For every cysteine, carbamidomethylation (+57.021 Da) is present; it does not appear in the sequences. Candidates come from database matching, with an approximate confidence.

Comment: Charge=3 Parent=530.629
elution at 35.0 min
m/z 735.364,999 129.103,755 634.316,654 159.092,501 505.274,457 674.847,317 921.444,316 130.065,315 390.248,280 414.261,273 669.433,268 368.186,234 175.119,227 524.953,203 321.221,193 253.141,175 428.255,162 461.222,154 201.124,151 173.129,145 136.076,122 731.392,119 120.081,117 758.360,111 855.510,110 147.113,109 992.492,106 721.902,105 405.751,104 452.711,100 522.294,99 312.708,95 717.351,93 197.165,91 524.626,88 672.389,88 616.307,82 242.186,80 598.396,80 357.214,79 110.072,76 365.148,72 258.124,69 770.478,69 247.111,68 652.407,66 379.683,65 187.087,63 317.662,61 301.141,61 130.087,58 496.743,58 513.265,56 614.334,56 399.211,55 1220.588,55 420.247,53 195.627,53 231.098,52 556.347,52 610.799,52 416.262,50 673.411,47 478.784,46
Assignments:
- y1, 175.119
- y3, 390.248
- y3 2+, 195.627
- y4, 505.274
- y4 2+, 253.141
- y5, 634.316
- y5 2+, 317.662
- y6, 735.364
- y6 2+, 368.186
- y7, 921.444
- y7 2+, 461.222
- y8 2+, 496.743
- y10, 1220.588
- y10 2+, 610.799
- y11 2+, 674.847
- y12 2+, 731.392
- b2, 242.186
- b5, 598.396
- b6, 669.433
- b7, 855.510
- b7 2+, 428.255
- b8 2+, 478.784
- y5-H2O, 616.307
- y6-H2O, 717.351
- y7-NH3 2+, 452.711
- b6-NH3, 652.407
- parent-H2O 3+, 524.626
- parent-NH3 3+, 524.953
- int(TE), 231.098
- int(AW), 258.124
- int(IKD), 357.214
- W immonium, 159.092
Proposed peptide: KIKDIAWTEDSKR - very strong
Elemental formula: C70H116N20O22
Cleavages seen: 10 of 12
Organism: Homo sapiens
Stretches of unproven order: D4-I5, S11-K12

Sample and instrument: The origin of the sample is Homo sapiens. Fragmentation technique: HCD.